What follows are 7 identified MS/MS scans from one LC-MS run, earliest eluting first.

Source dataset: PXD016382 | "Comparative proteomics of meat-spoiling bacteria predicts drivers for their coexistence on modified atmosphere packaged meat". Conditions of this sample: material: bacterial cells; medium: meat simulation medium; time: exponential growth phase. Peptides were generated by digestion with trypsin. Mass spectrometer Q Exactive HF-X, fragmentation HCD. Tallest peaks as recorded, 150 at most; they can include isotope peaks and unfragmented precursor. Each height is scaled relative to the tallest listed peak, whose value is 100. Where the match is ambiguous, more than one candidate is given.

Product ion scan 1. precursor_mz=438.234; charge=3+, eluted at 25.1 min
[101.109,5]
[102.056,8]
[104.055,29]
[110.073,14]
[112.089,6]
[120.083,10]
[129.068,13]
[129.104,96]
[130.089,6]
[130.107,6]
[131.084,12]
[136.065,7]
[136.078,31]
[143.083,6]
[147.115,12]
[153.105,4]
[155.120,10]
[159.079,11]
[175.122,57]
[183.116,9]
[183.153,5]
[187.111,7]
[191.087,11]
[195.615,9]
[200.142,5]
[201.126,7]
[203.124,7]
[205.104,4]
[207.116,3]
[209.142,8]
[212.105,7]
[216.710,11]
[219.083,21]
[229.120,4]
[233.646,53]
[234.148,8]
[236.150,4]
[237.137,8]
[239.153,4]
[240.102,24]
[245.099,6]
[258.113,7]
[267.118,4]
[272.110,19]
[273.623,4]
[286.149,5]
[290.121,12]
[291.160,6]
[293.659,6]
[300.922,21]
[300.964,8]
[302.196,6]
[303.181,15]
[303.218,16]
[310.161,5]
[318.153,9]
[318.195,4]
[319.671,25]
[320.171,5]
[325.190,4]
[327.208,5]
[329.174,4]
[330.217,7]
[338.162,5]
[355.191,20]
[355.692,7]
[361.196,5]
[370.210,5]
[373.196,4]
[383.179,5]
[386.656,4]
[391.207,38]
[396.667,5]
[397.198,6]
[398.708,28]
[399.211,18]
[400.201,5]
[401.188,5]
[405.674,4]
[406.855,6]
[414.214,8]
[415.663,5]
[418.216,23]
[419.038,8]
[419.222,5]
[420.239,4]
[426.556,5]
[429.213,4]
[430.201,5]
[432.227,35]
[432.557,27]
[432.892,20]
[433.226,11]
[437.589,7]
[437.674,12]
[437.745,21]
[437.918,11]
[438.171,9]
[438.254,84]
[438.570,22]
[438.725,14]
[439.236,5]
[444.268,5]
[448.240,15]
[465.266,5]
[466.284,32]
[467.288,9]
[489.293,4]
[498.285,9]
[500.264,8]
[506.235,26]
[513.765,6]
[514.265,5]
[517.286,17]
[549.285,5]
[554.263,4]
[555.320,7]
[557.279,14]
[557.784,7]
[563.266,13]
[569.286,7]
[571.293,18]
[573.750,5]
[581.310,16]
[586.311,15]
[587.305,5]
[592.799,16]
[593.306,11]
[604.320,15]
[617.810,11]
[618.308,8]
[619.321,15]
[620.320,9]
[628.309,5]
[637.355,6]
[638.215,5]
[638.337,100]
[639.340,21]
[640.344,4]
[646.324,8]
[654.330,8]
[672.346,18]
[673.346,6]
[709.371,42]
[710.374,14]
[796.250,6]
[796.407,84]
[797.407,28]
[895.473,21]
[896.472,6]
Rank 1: KASMVSAGDYKR (high)
Theoretical neutral mass: 1311.6605 Da; Taxon: Carnobacterium divergens; Measured neutral mass: 1311.680 Da
What each peak is: y1 175.12, y2 303.22, y3 466.28, y3^2 233.65, y4 581.31, y4^2 291.16, y5 638.34, y5^2 319.67, y6 709.37, y6^2 355.19, y7 796.41, y7^2 398.71, y8 895.47, y8^2 448.24, y9^2 513.77, y10^2 557.28, y11^2 592.80, b2 200.14, b4 418.22, b5 517.29, b6 604.32, b2-17 183.12, b4-17 401.19, b5-17 500.26, b6-18 586.31, b6-18^2 293.66, a1 101.11, a5 489.29, parent-18^3 432.23, int AG 129.07, int AS-28 131.08, int AS 159.08, int VS 187.11, int SM-28 191.09, int SM 219.08, int ASM-18 272.11, int ASM 290.12, int SMV 318.15, Imm-M 104.06, Imm-R-17 112.09, Imm-Y 136.08, y3^2 isotope 234.15, y5^2 isotope 320.17, y6^2 isotope 355.69, y7^2 isotope 399.21, b4 isotope 419.22, y3 isotope 467.29, y9^2 isotope 514.27, y10^2 isotope 557.78, y11^2 isotope 593.31, y5 isotope 639.34, y5 2nd isotope 640.34, y6 isotope 710.37, y7 isotope 797.41, y8 isotope 896.47

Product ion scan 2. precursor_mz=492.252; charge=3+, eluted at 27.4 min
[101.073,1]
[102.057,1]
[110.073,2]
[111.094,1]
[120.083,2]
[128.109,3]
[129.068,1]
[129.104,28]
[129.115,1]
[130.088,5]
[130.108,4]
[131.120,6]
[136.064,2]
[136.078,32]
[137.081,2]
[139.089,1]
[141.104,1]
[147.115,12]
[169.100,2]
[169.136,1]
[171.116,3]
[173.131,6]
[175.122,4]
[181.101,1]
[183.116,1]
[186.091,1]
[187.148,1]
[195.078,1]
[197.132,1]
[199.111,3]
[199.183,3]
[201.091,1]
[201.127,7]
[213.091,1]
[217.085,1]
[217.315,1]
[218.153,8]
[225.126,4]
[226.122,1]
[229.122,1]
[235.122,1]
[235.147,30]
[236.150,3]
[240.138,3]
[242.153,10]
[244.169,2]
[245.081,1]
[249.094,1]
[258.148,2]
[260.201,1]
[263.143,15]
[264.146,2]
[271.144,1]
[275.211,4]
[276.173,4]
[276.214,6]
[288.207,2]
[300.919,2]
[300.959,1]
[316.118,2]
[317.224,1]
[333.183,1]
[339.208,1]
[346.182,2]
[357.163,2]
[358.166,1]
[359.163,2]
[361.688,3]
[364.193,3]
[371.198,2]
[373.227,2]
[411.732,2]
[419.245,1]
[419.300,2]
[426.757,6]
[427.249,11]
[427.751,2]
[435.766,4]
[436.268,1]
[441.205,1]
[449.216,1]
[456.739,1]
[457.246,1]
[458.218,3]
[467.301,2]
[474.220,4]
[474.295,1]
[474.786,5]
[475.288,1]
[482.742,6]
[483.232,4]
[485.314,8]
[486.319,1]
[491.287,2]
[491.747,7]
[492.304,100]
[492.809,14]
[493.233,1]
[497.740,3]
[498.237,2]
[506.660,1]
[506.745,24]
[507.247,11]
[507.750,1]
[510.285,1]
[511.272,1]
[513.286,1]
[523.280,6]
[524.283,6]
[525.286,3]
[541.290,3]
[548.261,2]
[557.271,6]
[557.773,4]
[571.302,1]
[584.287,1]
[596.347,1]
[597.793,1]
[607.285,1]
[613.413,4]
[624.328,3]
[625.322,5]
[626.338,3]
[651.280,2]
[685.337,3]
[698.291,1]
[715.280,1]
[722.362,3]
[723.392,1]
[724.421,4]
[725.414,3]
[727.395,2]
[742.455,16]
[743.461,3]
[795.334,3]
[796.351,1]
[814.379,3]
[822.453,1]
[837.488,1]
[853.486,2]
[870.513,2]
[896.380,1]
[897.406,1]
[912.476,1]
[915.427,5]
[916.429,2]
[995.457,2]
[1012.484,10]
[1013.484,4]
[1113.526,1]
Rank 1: VYVTPTETNHDAK (high)
Theoretical neutral mass: 1473.7100 Da; Measured neutral mass: 1473.734 Da
What each peak is: y1 147.12, y2 218.15, y3 333.18, y5 584.29, y6 685.34, y7 814.38, y8 915.43, y8^2 458.22, y9 1012.48, y9^2 506.75, y10 1113.53, y10^2 557.27, b2 263.14, y1-18 129.10, y1-17 130.09, y2-17 201.13, y8-18^2 449.22, y9-17 995.46, y9-18^2 497.74, y10-18^2 548.26, a2 235.15, int TP-28 171.12, int TP-18 181.10, int TP 199.11, int YVT-18 346.18, int YVT 364.19, Imm-E 102.06, Imm-H 110.07, Imm-Y 136.08, y1-18 isotope 130.11, Imm-Y isotope 137.08, a2 isotope 236.15, b2 isotope 264.15, y9-18^2 isotope 498.24, y9^2 isotope 507.25, y9^2 2nd isotope 507.75, y10^2 isotope 557.77, y8 isotope 916.43, y9 isotope 1013.48

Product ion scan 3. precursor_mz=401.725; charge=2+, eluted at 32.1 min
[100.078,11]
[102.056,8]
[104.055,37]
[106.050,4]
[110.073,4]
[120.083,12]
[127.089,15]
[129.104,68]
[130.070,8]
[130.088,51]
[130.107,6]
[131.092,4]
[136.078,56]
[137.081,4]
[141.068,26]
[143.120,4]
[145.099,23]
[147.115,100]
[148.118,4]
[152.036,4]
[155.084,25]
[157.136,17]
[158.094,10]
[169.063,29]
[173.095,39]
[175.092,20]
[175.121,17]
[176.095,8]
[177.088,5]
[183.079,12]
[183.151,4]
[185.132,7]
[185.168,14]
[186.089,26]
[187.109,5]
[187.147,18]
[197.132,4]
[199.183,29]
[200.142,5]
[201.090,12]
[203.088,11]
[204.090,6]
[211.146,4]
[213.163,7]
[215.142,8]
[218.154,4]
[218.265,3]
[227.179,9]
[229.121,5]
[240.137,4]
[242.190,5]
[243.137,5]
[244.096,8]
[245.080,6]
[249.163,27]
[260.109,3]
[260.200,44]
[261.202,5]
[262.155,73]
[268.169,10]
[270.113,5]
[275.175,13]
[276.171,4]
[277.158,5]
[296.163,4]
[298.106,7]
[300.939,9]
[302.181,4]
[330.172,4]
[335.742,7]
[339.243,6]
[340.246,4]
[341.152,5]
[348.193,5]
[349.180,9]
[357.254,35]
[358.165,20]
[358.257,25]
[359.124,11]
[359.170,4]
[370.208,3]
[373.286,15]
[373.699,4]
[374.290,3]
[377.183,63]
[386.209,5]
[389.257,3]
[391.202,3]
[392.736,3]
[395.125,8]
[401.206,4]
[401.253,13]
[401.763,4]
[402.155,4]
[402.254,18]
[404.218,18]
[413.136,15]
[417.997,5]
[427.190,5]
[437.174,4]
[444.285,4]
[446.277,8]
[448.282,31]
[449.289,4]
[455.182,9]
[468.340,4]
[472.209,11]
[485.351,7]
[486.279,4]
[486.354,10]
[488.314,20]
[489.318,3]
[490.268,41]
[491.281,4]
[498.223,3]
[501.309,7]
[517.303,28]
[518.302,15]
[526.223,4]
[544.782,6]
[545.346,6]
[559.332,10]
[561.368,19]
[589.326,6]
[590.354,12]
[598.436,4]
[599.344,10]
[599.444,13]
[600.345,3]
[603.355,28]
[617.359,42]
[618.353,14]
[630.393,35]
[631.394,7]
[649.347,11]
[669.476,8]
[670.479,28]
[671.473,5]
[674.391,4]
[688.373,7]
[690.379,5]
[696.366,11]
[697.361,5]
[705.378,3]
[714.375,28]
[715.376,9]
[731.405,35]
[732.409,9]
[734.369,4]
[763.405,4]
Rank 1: ANEDLIK (high)
Theoretical neutral mass: 801.4232 Da; Measured neutral mass: 801.435 Da
What each peak is: y1 147.12, y2 260.20, y3 373.29, y4 488.31, y5 617.36, y6 731.41, b2 186.09, y1-18 129.10, y1-17 130.09, y2-18 242.19, y5-18 599.34, y6-17 714.38, b2-17 169.06, b3-17 298.11, b4-17 413.14, b5-17 526.22, a2 158.09, int EDL 358.17, int NED 359.12, int NEDL 472.21, Imm-E 102.06, y1-18 isotope 130.11, y1-17 isotope 131.09, y1 isotope 148.12, y2 isotope 261.20, int EDL isotope 359.17, y3 isotope 374.29, y4 isotope 489.32, y5-18 isotope 600.35, y6-17 isotope 715.38, y6 isotope 732.41
Further peaks fit a co-eluting peptide: MAIKPLK/2 at m/z 400.76, with b2 203.09, y3 357.25, y4 485.35, y5 598.44, y6 669.48

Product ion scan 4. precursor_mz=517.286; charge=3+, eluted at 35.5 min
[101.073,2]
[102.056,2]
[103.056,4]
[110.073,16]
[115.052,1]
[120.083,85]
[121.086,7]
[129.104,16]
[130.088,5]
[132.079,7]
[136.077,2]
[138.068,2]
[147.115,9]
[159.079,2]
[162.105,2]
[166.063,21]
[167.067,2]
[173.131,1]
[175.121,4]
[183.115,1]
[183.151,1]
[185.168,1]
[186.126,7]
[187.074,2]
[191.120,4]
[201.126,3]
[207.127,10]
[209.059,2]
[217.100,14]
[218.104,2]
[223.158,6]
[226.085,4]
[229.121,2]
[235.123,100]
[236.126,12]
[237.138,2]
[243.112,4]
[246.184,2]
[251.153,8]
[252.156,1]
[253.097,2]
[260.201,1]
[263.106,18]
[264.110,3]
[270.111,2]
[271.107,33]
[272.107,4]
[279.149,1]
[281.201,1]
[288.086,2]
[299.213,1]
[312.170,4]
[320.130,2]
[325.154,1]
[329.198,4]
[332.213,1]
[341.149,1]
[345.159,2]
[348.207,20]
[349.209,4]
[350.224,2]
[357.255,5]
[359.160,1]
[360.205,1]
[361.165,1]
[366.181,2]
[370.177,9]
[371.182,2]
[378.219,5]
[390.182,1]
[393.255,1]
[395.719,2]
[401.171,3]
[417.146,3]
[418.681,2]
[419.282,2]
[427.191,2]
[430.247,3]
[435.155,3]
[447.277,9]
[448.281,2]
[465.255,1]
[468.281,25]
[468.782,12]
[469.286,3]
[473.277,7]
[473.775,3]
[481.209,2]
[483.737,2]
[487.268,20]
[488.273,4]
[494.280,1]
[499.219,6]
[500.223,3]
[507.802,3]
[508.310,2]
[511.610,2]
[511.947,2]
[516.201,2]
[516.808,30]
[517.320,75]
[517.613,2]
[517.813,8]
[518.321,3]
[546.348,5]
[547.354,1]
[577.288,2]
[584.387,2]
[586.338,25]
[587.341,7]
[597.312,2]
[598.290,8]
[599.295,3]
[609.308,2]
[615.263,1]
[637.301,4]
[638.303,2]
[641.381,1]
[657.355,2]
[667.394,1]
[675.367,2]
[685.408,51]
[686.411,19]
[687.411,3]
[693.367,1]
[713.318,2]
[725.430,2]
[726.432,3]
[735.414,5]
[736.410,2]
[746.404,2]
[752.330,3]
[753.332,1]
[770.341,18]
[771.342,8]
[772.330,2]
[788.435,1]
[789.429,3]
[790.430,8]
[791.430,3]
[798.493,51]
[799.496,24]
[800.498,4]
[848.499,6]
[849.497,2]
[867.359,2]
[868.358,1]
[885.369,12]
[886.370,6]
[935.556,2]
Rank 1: KEVHEDDLVQPLK (fairly high)
Theoretical neutral mass: 1548.8148 Da; Measured neutral mass: 1548.836 Da
What each peak is: y1 147.12, y2 260.20, y3 357.26, y5 584.39, y10^2 597.31, b4 494.28, b5^2 312.17, b7^2 427.19, b8^2 483.74, y1-18 129.10, y1-17 130.09, y4-17 468.28, b6-17^2 361.17, b7-17^2 418.68, b12-18^2 693.37, parent-17^3 511.61, Imm-Q 101.07, Imm-E 102.06, Imm-H 110.07, y4-17 isotope 469.29, parent-17^3 isotope 511.95

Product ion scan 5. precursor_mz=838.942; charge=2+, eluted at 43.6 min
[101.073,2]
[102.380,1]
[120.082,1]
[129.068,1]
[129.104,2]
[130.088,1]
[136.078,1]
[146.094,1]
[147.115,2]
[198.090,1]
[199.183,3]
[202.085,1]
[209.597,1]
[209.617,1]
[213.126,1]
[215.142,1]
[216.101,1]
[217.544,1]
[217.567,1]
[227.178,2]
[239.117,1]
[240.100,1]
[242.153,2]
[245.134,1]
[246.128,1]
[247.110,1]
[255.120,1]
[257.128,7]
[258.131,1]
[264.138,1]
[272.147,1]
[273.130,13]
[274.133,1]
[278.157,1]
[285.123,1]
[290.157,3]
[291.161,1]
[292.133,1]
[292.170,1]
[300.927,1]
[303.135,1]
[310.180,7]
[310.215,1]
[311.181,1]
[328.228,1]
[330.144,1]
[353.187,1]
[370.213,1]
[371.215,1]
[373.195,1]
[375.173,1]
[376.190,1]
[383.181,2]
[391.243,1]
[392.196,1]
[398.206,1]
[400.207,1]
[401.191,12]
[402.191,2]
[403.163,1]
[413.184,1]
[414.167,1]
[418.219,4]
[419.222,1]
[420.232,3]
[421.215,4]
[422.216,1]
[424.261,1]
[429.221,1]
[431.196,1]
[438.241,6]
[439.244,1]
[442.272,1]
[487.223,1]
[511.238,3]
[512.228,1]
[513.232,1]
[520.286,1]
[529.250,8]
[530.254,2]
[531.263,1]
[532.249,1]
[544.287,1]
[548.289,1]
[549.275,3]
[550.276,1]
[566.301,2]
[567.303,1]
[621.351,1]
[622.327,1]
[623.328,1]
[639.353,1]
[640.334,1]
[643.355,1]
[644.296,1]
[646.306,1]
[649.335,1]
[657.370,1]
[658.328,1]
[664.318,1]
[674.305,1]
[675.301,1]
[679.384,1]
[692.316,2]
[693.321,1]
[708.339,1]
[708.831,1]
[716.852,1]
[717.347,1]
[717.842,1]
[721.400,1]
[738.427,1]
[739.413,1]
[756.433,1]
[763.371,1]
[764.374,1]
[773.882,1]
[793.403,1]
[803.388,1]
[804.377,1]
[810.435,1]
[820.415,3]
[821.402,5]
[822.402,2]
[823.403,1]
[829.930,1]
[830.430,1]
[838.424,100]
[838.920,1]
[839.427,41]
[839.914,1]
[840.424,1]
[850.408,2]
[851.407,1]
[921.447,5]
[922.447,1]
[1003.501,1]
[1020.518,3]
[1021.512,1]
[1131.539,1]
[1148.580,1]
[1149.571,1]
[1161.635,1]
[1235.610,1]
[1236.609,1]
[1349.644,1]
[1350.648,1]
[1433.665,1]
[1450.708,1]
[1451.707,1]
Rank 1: LLTNSQVASNEELMK (high)
Theoretical neutral mass: 1675.8451 Da; Measured neutral mass: 1675.869 Da
What each peak is: y1 147.12, y2 278.16, y3 391.24, y4 520.29, y5 649.34, y6 763.37, y7 850.41, y8 921.45, y9 1020.52, y10 1148.58, y11 1235.61, y12 1349.64, y13 1450.71, b2 227.18, b3 328.23, b4 442.27, b6 657.37, b7 756.43, y1-18 129.10, y1-17 130.09, y9-17 1003.50, y10-17 1131.54, y13-17 1433.67, y13-18^2 716.85, y13-17^2 717.35, y14-17^2 773.88, b3-18 310.22, b4-18 424.26, b6-18 639.35, b6-17 640.33, b7-18 738.43, b7-17 739.41, a2 199.18, parent-18^2 829.93, int TNS-18 285.12, int TNS 303.14, int NSQ 330.14, int TNSQ 431.20, Imm-Q 101.07, y6 isotope 764.37, parent-18^2 isotope 830.43, y7 isotope 851.41, y8 isotope 922.45, y11 isotope 1236.61, y12 isotope 1350.65, y13 isotope 1451.71

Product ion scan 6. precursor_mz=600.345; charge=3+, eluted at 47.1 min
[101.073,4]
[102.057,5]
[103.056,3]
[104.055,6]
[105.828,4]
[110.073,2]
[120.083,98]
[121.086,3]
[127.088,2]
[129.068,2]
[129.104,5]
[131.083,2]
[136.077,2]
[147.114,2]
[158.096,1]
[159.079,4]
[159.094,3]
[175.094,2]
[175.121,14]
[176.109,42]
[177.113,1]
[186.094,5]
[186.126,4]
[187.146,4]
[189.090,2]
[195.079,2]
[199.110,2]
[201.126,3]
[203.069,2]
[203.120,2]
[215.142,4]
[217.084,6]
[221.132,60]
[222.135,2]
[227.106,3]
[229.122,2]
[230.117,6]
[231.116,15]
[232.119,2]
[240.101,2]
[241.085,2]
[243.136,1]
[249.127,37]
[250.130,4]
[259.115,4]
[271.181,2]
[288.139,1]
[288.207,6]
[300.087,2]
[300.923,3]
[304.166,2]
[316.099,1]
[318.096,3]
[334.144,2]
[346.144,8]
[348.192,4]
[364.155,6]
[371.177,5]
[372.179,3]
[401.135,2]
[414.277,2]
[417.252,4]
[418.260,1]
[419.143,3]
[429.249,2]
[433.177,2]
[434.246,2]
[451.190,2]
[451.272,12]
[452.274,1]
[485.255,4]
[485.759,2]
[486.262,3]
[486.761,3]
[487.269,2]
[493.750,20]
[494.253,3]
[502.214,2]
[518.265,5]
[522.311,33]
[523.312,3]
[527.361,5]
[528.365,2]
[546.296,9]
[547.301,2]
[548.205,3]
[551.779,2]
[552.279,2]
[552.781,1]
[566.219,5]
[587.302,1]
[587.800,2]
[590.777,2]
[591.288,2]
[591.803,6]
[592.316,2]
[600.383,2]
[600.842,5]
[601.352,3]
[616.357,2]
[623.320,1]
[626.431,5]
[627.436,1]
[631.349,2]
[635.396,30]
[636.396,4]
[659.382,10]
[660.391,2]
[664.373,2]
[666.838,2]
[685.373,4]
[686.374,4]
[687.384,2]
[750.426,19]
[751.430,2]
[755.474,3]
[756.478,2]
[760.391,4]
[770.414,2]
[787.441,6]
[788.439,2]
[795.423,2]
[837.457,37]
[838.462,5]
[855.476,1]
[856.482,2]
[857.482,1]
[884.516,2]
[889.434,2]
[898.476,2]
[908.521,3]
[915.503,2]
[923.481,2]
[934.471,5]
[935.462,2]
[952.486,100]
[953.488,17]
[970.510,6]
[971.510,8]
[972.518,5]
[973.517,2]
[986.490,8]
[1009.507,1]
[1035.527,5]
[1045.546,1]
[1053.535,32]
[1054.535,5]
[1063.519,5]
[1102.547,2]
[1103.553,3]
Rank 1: KATLLVEEQQLELER (fairly high)
Theoretical neutral mass: 1797.9836 Da; Taxon: Carnobacterium divergens; Measured neutral mass: 1798.013 Da
What each peak is: y1 175.12, y2 304.17, y3 417.25, y4 546.30, y5 659.38, y6 787.44, y7 915.50, y9^2 587.30, b4 414.28, b5 527.36, b6 626.43, b7 755.47, b8 884.52, y1-17 158.10, y6-17 770.41, y7-17 898.48, b8-17^2 434.25, Imm-Q 101.07, Imm-E 102.06, y3 isotope 418.26, b5 isotope 528.37, y4 isotope 547.30, y9^2 isotope 587.80, b6 isotope 627.44, y5 isotope 660.39, b7 isotope 756.48, y6 isotope 788.44
Further peaks fit a co-eluting peptide: FTDSDIAYLR/2 at m/z 600.81, with b2 249.13, y2 288.21, b3 364.16, b4 451.19, y3 451.27, y4 522.31, b5 566.22, y5 635.40, y6 750.43, y7 837.46, y8 952.49, y9 1053.54

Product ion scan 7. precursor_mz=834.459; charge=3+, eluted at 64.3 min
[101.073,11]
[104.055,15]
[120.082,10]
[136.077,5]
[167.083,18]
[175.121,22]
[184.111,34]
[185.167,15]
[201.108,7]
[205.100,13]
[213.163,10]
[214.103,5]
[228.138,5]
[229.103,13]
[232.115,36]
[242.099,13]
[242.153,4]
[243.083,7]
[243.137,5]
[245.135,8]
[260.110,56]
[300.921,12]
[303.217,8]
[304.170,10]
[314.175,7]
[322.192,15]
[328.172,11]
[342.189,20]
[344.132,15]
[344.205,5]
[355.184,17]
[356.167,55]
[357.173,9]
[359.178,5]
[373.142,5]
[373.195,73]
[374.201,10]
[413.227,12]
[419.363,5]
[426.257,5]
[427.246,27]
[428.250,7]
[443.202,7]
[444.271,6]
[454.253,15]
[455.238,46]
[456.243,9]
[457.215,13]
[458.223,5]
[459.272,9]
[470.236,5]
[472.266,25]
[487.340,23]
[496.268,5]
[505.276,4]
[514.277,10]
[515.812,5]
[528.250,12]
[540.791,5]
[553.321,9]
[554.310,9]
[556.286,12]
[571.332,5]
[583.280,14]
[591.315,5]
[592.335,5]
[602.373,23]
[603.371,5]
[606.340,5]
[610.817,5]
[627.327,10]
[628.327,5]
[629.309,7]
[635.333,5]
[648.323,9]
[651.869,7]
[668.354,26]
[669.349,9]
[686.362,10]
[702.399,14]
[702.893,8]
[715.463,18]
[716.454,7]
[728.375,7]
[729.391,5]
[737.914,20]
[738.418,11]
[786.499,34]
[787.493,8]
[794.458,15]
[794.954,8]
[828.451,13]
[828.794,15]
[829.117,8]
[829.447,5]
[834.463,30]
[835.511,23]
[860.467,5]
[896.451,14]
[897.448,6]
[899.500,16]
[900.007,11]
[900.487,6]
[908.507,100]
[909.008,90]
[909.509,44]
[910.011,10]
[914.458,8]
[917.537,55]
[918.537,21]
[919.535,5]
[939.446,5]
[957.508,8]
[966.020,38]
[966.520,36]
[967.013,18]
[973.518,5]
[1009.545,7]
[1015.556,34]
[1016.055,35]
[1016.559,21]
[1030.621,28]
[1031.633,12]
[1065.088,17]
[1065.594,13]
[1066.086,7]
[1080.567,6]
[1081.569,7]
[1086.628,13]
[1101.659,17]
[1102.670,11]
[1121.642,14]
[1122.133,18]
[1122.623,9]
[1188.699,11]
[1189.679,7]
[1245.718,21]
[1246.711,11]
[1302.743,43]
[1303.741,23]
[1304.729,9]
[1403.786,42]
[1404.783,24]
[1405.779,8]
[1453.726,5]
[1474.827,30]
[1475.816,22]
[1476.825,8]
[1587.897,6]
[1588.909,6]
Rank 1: QMLVVDPMLATGGSAIMAIDALKR (high)
Theoretical neutral mass: 2500.3216 Da; Taxon: Carnobacterium divergens; Measured neutral mass: 2500.355 Da
What each peak is: y1 175.12, y2 303.22, y4 487.34, y5 602.37, y6 715.46, y7 786.50, y8 917.54, y8^2 459.27, y9 1030.62, y9^2 515.81, y10 1101.66, y11 1188.70, y12 1245.72, y13 1302.74, y13^2 651.87, y14 1403.79, y14^2 702.40, y15 1474.83, y15^2 737.91, y16 1587.90, y16^2 794.46, y18^2 908.51, y19^2 966.02, y20^2 1015.56, y21^2 1065.09, y22^2 1121.64, b2 260.11, b3 373.20, b4 472.27, b5 571.33, b6 686.36, b8 914.46, y18-18^2 899.50, y19-17^2 957.51, b2-18 242.10, b2-17 243.08, b3-18 355.18, b3-17 356.17, b4-18 454.25, b4-17 455.24, b5-18 553.32, b5-17 554.31, b6-18 668.35, b8-18 896.45, b9-18 1009.55, b10-18 1080.57, b10-17 1081.57, b15-18 1453.73, a1 101.07, a2 232.12, a4 444.27, parent-18^3 828.45, parent^3 834.46, int LV-28 185.17, int PM-28 201.11, int LV 213.16, int PM 229.10, int ML 245.14, int VVD 314.18, int PML 342.19, int DPM 344.13, int MLV 344.21, int PMLA 413.23, int VDPM 443.20, int DPML 457.22, int PMLAT 514.28, Imm-M 104.06, b3-17 isotope 357.17, b3 isotope 374.20, b4-17 isotope 456.24, int DPML isotope 458.22, y5 isotope 603.37, y15^2 isotope 738.42, y16^2 isotope 794.95, b8-18 isotope 897.45, y18-18^2 isotope 900.01, y18^2 isotope 909.01, y18^2 2nd isotope 909.51, y18^2 3rd isotope 910.01, y8 isotope 918.54, y8 2nd isotope 919.54, y19^2 isotope 966.52, y19^2 2nd isotope 967.01, y20^2 isotope 1016.06, y20^2 2nd isotope 1016.56, y9 isotope 1031.63, y21^2 isotope 1065.59, y10 isotope 1102.67, y12 isotope 1246.71, y13 isotope 1303.74, y14 isotope 1404.78, y14 2nd isotope 1405.78, y16 isotope 1588.91